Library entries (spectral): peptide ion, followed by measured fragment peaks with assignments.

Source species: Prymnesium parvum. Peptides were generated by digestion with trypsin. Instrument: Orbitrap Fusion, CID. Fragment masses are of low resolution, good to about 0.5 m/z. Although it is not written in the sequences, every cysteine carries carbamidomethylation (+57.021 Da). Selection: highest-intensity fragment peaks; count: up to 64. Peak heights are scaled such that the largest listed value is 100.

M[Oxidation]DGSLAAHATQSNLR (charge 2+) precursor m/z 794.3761
1263.26:13
1255.58:13
1202.45:14
1070.36:12
1068.66:18 y10
1068.28:14
997.45:30 y9
971.49:29 b10
945.63:15
926.58:42 y8
920.92:28
866.22:11
820.80:14
789.52:30 y7
785.32:99 prec-H2O++
784.78:45
784.39:14
781.91:16
777.29:32
776.31:100
775.56:13
771.57:12
767.29:23
762.44:83
761.73:39
758.34:13
755.82:14
754.82:21
753.20:17
750.16:21
739.44:19
735.38:17
734.47:26
730.38:48
728.38:22
722.72:11
718.37:36 y6
713.28:17
712.84:15
709.51:18
694.69:13
690.32:12
679.56:18
678.93:13
668.34:12
666.80:17
655.46:33
637.27:11
613.29:13
581.35:17
556.77:17
517.23:22
509.38:15
502.20:16 b5-H2O
489.10:31
459.18:17
455.14:12
450.71:16
438.23:18
403.27:12
402.28:12 y3
382.16:14
297.18:14
291.22:12
Posterior probability: 99%

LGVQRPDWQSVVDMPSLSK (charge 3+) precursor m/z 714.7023
1167.58:4 b10
1063.56:5
1062.47:28 y10
1015.41:8
975.53:13 y9
967.46:5
957.77:6
957.40:10
956.60:41
955.54:8
955.00:5 b17++
936.95:13 y16++
877.31:8
876.53:100 y8
811.40:5
806.47:9 b14++
778.29:13 y7 13C
777.44:57 y7
773.40:9
772.33:11
771.30:11
766.41:7 b7
753.48:20
740.90:10 b13++
719.32:4
705.86:12
705.54:5
704.42:6
703.10:5
688.93:4 y12++
683.35:24 b12++
676.32:7
674.32:4
670.33:7
662.78:5
662.36:17 y6
658.31:6
651.29:5
634.83:5
634.39:9
633.87:37 b11++
625.36:5
624.82:25 b11-H2O++
619.82:14
611.30:4
610.82:7
584.72:10 b10++
584.32:6
575.70:5
575.28:6
557.29:4
554.40:6 b5
541.28:5
540.83:21 b9++
531.67:9 y10++ or b9-H2O++
531.30:11 y5
527.08:7
526.63:5
508.73:6
472.34:13
455.15:9
454.26:9
444.25:4
438.30:7
Posterior probability: 99%

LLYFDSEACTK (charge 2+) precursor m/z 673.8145
1200.50:3 b10
1121.25:3
1120.49:100 y9
1099.51:6 b9
1078.25:3
957.43:54 y8
953.41:3
939.37:9 b8 or y8-H2O
922.59:5
874.44:4
868.31:10 b7
827.31:6
825.44:3
810.38:36 y7
792.39:4 y7-H2O
751.27:3
729.29:3
721.44:3 b6-H2O
718.29:3
695.28:20 y6
664.80:28 prec-H2O++
664.32:17
661.39:4
658.52:5
655.79:8
655.37:11
652.31:16 b5
651.72:5
646.08:4
643.60:3
642.44:4
641.30:3
630.04:3
627.49:4
622.92:4
619.86:3
619.09:4
617.25:5 y10++
608.27:9 y5
607.08:3
601.16:3
566.22:3
560.72:39 y9++
555.06:4
549.25:3
547.35:3
538.29:3 b4 13C
537.27:10 b4
519.33:3 b4-H2O
509.26:8 a4
488.23:3
479.31:17 y4
462.22:11 y4-NH3
461.77:16
424.27:3
408.17:13 y3
390.28:17 b3
384.05:3
345.44:3
345.10:5
283.12:3
248.13:3 y2
227.30:16 b2
199.17:7 a2
Posterior probability: 99%

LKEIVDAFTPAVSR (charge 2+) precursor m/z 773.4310
1304.50:16
1175.65:30 y11
1135.53:32
1109.66:16
1063.52:29
1062.83:30
1062.48:41 y10
1017.56:25 b9
1008.55:16
984.51:16
964.41:21 y9 13C
963.51:97 y9
962.47:38
946.35:19
918.39:16
917.49:18 b8 13C
916.56:38 b8
905.50:17
851.35:18
849.53:26 y8 13C
848.45:55 y8
825.45:16
822.41:16
821.26:20
777.50:41 y7
764.88:100
764.38:80 prec-H2O++
757.20:20
755.75:35
755.41:70
753.47:28
751.37:23 b7-H2O
741.31:28
727.35:17
719.55:17
698.49:42 b6
691.37:30
680.80:24
680.24:32
662.40:16
649.32:15
648.43:27
633.23:16
632.41:17
631.33:22 y6 13C
630.40:76 y6
627.41:18
624.34:16
623.38:22
618.40:24
584.10:21
583.38:41 b5
568.54:17
567.10:16
566.21:25
540.23:18
529.33:61 y5
484.35:21 b4
463.35:38
462.29:35
411.47:31
399.14:16
361.23:18 y3
298.18:54
Posterior probability: 99%